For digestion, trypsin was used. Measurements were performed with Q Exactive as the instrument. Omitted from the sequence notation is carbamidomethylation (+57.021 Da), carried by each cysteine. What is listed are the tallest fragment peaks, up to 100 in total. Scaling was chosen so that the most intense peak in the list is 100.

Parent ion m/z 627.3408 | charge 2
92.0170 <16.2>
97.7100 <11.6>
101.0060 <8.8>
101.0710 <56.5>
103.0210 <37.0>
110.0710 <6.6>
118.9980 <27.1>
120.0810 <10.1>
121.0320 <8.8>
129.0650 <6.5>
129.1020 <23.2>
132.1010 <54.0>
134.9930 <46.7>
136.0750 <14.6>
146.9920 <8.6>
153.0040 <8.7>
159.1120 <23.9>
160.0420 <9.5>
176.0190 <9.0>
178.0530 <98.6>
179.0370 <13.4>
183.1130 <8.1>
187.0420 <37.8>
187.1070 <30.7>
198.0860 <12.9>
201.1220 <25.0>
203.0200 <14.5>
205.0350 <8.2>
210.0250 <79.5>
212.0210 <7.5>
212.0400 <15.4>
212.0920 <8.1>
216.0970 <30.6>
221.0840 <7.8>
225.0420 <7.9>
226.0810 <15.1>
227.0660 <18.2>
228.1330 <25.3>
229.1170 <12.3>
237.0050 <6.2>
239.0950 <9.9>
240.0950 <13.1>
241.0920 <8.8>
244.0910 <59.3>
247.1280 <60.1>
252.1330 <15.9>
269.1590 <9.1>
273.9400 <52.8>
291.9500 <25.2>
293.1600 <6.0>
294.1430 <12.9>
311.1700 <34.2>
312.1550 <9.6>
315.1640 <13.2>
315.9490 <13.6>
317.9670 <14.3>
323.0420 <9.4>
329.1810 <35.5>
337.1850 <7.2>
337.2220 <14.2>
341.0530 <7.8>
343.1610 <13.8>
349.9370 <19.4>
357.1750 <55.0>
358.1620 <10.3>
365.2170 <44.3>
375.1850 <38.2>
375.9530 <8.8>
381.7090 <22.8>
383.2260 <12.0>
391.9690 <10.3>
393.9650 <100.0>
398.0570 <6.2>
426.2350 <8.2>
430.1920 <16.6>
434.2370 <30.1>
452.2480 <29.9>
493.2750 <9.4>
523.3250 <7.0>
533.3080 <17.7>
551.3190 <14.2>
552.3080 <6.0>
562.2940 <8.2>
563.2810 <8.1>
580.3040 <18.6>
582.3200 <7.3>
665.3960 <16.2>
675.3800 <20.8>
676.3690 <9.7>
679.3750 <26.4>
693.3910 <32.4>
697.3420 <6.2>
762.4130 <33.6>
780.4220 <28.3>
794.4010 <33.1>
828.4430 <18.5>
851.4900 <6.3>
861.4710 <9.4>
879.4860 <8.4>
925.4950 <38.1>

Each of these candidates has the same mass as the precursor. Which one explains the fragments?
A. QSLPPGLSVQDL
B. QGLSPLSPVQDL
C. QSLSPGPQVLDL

(A)
The matched b and y ions number 12 for A, 5 for B and 5 for C.

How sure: high
Peak labels:
y2	247.1280
a1	101.0710
y3-H2O	357.1750
y1	132.1010
int(LPPG)	365.2170
y3	375.1850
y9	925.4950
b3	329.1810
b3-H2O	311.1700
b8-H2O	762.4130
b7	693.3910
b2	216.0970
int(PPGLS)	452.2480
b8	780.4220
b7-H2O	675.3800
b6	580.3040
y8	828.4430
int(SVQD)	430.1920
a7	665.3960
int(PPG)	252.1330
int(PPGLSV)	551.3190
int(VQD)	343.1610
int(SVQ)	315.1640
b2-H2O	198.0860
y2-H2O	229.1170
y3-NH3	358.1620
b7-NH3	676.3690
b3-NH3	312.1550
b9	879.4860
b4	426.2350
b6-H2O	562.2940
b6-NH3	563.2810
int(PGLSVQ)	582.3200
a9	851.4900
a6	552.3080